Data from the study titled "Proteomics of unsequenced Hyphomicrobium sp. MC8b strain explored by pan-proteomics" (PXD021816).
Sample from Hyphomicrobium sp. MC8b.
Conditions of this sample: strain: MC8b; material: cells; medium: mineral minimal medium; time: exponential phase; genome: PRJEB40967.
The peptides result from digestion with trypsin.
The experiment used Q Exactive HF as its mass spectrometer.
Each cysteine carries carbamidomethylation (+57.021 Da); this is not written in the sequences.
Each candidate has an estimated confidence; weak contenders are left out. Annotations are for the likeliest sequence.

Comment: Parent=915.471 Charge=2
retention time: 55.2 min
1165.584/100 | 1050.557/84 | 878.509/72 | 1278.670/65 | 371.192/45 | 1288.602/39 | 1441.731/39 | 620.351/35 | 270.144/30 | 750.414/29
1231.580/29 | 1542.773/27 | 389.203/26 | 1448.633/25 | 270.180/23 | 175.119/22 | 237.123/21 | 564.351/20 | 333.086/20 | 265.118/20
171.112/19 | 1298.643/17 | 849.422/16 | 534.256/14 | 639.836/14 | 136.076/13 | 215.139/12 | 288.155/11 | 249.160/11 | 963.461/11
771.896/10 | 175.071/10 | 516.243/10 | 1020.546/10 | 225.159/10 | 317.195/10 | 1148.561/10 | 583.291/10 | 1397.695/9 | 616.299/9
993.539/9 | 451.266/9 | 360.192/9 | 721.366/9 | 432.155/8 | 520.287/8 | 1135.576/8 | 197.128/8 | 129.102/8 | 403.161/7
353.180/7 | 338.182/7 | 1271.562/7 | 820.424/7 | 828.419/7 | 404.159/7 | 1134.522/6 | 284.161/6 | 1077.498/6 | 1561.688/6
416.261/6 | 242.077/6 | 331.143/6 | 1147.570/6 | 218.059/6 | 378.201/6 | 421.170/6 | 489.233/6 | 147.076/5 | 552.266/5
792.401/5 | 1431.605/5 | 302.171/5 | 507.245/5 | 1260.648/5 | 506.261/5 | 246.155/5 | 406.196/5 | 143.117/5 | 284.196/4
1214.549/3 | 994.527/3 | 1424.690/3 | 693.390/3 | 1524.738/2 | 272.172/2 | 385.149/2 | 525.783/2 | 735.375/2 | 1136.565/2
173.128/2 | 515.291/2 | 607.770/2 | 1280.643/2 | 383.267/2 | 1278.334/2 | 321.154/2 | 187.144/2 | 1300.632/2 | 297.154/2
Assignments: Y immonium at 136.076, a2 at 147.076, b2 at 175.071, y1 at 175.119, int IT-CO at 187.144, int IT-H2O at 197.128, int IT at 215.139, int TY-CO at 237.123, int TY at 265.118, b3-H2O at 270.144, int SIT-H2O at 284.161, b3 at 288.155, int SIT at 302.171, y2-NH3 at 321.154, y2 at 338.182, int ITY-H2O at 360.192, b4-H2O at 371.192, int ITY at 378.201, b4 at 389.203, y3 at 451.266, y9^2 at 525.783, b5-H2O at 534.256, b5 at 552.266, y4 at 564.351, y10^2 at 583.291, y11^2 at 639.836, y5 at 693.390, y12^2 at 721.366, y6 at 750.414, y13^2 at 771.896, b15^2 at 828.419, y7 at 878.509, y8 at 993.539, y9 at 1050.557, y10-H2O at 1147.570, y10-NH3 at 1148.561, y10 at 1165.584, y11-H2O at 1260.648, y11 at 1278.670, y12 at 1441.731, y13 at 1542.773
Match: SSITYIDGDKGELLYR
Confidence: very strong
Mods: none | Monoisotopic mass: 1828.9207 Da | Matched intensity: 62% | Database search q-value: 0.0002 | From protein: Citrate synthase (SAMN04488557_2030, A0A1I7NFV2) | Neutral mass: 1828.927 Da | Residues whose order the peaks leave open: none